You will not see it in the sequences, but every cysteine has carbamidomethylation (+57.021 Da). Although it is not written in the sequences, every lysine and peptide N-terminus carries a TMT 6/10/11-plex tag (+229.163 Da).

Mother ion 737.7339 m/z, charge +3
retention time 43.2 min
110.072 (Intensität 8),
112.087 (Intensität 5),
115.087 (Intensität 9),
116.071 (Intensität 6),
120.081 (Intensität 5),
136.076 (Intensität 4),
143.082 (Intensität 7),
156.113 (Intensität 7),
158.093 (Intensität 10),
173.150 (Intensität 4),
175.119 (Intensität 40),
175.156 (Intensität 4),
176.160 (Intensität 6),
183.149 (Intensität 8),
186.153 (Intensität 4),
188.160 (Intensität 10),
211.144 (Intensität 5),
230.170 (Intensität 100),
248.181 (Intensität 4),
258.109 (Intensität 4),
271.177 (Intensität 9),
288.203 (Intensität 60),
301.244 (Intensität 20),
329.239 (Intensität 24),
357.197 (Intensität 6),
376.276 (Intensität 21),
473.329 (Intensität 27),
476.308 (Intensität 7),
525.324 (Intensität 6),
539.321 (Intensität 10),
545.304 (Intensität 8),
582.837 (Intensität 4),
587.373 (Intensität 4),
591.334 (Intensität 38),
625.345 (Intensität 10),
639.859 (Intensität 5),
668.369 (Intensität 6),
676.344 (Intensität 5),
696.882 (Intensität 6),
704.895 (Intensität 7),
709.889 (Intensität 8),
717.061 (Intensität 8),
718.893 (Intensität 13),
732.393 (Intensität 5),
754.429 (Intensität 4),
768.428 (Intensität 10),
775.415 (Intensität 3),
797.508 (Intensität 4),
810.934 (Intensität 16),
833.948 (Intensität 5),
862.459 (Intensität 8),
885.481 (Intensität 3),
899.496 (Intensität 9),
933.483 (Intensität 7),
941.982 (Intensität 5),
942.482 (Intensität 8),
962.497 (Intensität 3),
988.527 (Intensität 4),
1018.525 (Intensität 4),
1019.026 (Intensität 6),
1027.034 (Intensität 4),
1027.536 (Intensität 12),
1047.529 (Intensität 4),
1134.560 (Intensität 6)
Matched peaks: y1 (175.119), y2 (288.203), y5 (545.304), y6 (676.344), y7 (775.415), y9 (933.483), y10 (1047.529), y11 (1134.560), y13^2+ (810.934), y15^2+ (941.982), b1 (329.239), b2 (476.308), b3 (591.334), b5^2+ (539.321), b6^2+ (582.837), b7^2+ (639.859), b8^2+ (668.369), b9^2+ (718.893), b10^2+ (768.428), b11^2+ (833.948), b12^2+ (862.459), b14^2+ (962.497), y1-NH3 (158.093), y2-NH3 (271.177), b9-H2O^2+ (709.889), a1 (301.244), int(GAE) (258.109), imm. R-NH3 (112.087), imm. F (120.081), whole tag (230.170), y15^2+ M+1 (942.482)
Shortlist:
1. VFDKESNGTVMGAELR (confidence 99%)
Modified residues: only the fixed ones | Molecular formula: C90[13C]8H161N23[15N]2O30S | Mass error: +1.3 ppm | Intensity explained: 66% | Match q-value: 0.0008 | Protein match: Myosin light chain 4 (Myl4, P09541) | Position in protein: 137-152 | Precursor neutral mass: 2210.180 Da | Residues the ladder does not order: K4-E5, A13-E14

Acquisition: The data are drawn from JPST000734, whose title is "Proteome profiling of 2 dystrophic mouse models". The sample comes from Mus musculus. Experimental condition: strain: C57BL/6 background; material: tibialis anterior muscle; health: mixed: healthy and Duchenne muscular dystrophy models; time: 16 weeks of age; multiplexed genotypes: wild type, mdx, mdx52 (3 mice each); fraction: IEF fraction 59. Digestion of the proteins employed trypsin. For these measurements the instrument was Q Exactive and fragmentation was done by HCD.